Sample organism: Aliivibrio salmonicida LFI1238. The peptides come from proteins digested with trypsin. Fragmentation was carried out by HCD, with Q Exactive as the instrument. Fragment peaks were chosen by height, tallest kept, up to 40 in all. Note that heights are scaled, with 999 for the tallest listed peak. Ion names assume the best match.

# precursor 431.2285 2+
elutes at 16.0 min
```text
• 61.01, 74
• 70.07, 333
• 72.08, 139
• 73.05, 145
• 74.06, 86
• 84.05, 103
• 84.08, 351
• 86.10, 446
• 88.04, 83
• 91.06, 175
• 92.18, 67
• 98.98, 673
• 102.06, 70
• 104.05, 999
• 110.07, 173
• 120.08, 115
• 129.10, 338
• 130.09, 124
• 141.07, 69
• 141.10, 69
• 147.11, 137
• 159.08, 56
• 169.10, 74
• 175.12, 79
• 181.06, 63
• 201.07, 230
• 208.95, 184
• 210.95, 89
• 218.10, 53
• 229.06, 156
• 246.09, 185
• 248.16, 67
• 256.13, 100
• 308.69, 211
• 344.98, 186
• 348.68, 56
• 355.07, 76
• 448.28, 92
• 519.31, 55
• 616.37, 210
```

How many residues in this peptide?
Residue count: 8.

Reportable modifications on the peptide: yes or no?
No, none to report.

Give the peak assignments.
* 70.07 = P immonium
* 74.06 = T immonium
* 84.08 = K-NH3 immonium
* 86.10 = L/I immonium
* 104.05 = M immonium
* 129.10 = y1-H2O
* 130.09 = y1-NH3
* 141.07 = AS-H2O internal
* 141.10 = PA-CO internal
* 147.11 = y1
* 159.08 = AS internal
* 169.10 = PA internal
* 218.10 = a2
* 229.06 = b2-NH3
* 246.09 = b2
* 248.16 = y2
* 256.13 = PAS internal
* 308.69 = y6²⁺
* 448.28 = y4
* 519.31 = y5
* 616.37 = y6

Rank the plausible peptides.
MNPASLTK
Confidence: high

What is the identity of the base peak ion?
Ion: M immonium. m/z: 104.05. Corresponds to the immonium ion of methionine.

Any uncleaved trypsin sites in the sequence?
None present.